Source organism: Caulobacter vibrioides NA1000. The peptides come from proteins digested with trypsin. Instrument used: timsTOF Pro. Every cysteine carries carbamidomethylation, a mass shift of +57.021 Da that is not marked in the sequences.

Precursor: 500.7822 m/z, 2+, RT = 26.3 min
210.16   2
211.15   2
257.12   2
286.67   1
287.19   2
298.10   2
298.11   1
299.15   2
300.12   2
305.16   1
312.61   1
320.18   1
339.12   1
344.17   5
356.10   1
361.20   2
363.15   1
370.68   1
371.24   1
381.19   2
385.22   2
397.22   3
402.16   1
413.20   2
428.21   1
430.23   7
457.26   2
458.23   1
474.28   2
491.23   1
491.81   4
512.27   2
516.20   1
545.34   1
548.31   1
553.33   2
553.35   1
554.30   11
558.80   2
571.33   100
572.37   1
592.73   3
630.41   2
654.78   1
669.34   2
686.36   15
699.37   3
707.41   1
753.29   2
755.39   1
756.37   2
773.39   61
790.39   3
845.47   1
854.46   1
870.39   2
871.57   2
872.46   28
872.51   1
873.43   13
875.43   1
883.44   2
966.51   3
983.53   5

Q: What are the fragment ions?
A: 210.16 -> b(2)-H2O, 300.12 -> int SDP, 344.17 -> y(2)-NH3, 361.20 -> y(2), 397.22 -> int PLW, 413.20 -> b(4)-NH3, 430.23 -> b(4), 457.26 -> y(3)-NH3, 474.28 -> y(3), 554.30 -> y(4)-NH3, 571.33 -> y(4), 669.34 -> y(5)-NH3, 686.36 -> y(5), 755.39 -> y(6)-H2O, 756.37 -> y(6)-NH3, 773.39 -> y(6), 854.46 -> y(7)-H2O, 872.46 -> y(7)

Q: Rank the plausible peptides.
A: KVSDPLWR
Estimated confidence: 99%